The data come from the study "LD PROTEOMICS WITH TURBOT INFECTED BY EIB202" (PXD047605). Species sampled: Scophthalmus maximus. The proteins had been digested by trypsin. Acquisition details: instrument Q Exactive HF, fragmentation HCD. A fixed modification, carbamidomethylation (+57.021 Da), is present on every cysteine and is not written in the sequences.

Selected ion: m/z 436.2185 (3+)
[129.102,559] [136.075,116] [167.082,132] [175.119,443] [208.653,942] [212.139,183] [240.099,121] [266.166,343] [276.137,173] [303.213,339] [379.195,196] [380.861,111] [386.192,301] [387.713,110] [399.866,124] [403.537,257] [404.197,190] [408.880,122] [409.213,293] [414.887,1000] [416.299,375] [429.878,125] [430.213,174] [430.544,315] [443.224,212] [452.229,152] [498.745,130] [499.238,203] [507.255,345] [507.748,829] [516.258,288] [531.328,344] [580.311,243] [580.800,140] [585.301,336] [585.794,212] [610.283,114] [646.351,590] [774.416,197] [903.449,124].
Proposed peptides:
  M(ox)KQEQDDLKR - near certain
PTMs: oxidation on M1
Calculated monoisotopic mass: 1305.6347 Da
Matched intensity: 73%
Bond coverage: 9 of 9
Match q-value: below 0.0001
Peak annotations: y1 at 175.12, y3²⁺ at 208.65, b2-CH4SO at 212.14, y4²⁺ at 266.17, b2 at 276.14, y2 at 303.21, y6-NH3²⁺ at 379.20, b3-H2O at 386.19, y6²⁺ at 387.71, b3 at 404.20, precursor-CH4SO³⁺ at 414.89, y3 at 416.30, precursor-H2O³⁺ at 430.21, precursor-NH3³⁺ at 430.54, y7-H2O²⁺ at 443.22, y7²⁺ at 452.23, y8-H2O²⁺ at 507.26, y8-NH3²⁺ at 507.75, y8²⁺ at 516.26, y4 at 531.33, y9²⁺ at 580.31, y5 at 646.35, y6 at 774.42, y7 at 903.45